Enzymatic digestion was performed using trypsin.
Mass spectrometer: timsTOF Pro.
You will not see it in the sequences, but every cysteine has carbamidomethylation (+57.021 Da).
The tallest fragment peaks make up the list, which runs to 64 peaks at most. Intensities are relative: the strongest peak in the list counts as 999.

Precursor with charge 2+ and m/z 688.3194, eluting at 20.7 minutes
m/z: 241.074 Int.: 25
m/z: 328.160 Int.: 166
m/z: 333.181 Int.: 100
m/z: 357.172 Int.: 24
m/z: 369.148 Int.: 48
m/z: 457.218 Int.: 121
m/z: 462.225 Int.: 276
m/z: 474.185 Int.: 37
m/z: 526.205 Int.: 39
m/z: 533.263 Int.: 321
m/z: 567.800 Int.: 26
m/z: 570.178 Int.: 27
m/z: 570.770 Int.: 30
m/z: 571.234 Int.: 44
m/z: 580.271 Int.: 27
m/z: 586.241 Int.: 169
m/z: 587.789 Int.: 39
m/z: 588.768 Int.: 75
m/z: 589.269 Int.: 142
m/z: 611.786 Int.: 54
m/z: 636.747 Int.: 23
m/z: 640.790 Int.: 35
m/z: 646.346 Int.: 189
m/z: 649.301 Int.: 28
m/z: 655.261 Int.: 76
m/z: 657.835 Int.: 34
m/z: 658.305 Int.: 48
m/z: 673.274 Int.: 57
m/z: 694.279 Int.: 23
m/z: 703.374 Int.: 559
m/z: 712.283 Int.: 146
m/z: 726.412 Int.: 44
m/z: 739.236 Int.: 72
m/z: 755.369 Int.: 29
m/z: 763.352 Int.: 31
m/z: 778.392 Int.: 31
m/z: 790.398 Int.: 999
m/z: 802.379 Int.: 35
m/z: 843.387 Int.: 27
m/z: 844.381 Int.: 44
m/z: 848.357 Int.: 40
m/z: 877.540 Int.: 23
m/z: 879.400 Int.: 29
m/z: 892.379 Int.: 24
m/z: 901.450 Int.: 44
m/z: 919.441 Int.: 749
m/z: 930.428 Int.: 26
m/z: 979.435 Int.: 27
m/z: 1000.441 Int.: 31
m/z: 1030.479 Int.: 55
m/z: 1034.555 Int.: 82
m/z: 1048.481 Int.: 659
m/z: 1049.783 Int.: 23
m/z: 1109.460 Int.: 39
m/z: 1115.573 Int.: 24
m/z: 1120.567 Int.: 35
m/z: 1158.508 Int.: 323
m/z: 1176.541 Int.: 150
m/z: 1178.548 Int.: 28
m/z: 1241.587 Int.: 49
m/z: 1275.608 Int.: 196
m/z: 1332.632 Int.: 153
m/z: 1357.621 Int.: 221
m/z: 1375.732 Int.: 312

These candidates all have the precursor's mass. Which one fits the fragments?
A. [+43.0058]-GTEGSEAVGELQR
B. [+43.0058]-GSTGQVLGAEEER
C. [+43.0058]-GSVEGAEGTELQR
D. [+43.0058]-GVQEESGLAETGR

[+43.0058]-GVQEESGLAETGR, listed as D.

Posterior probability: 90%
Identified fragments: 328.160 = b3, 357.172 = int. VQE, 462.225 = y4, 533.263 = y5, 586.241 = b5, 588.768 = y11(2+), 646.346 = y6, 655.261 = b6-H2O, 673.274 = b6, 703.374 = y7, 712.283 = b7-H2O, 790.398 = y8, 919.441 = y9, 1030.479 = y10-H2O, 1048.481 = y10, 1176.541 = y11, 1275.608 = y12